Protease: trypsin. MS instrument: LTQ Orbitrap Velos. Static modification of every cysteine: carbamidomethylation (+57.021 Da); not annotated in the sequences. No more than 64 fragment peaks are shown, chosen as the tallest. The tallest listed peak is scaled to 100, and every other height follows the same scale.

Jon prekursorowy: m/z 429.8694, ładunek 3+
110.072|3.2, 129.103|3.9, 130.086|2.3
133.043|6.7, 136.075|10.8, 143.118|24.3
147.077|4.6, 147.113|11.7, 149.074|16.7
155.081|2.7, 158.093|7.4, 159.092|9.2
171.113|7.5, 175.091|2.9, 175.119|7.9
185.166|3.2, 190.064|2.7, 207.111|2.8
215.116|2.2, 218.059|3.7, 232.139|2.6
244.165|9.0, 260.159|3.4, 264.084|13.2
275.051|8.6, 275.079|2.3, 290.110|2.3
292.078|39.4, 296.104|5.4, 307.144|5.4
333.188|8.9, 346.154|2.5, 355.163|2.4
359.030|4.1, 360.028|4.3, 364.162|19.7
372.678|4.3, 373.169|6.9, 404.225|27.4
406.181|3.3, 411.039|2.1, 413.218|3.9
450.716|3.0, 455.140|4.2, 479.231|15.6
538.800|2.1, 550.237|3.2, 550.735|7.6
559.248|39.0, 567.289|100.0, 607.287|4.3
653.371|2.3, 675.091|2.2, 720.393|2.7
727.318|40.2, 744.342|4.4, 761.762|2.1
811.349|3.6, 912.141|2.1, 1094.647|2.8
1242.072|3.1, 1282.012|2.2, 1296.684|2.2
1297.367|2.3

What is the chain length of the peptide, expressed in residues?
12 residues long.

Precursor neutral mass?
Computed: 1286.586 Da. Method: (m/z − 1.00728) × 3.

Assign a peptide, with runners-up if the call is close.
#1 GLCGGVHSNVCK | 0.99

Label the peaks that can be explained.
147.113 -> y1; 307.144 -> y2; 607.287 -> y5; 744.342 -> y6; 372.678 -> y6^2+; 479.231 -> y9^2+; 559.248 -> y10^2+; 373.169 -> y10^3+; 171.113 -> b2; 129.103 -> y1-H2O; 130.086 -> y1-NH3; 727.318 -> y6-NH3; 364.162 -> y6-NH3^2+; 550.237 -> y10-H2O^2+; 550.735 -> y10-NH3^2+; 143.118 -> a2; 275.079 -> internal CGG; 110.072 -> imm. H; 133.043 -> imm. C(cam)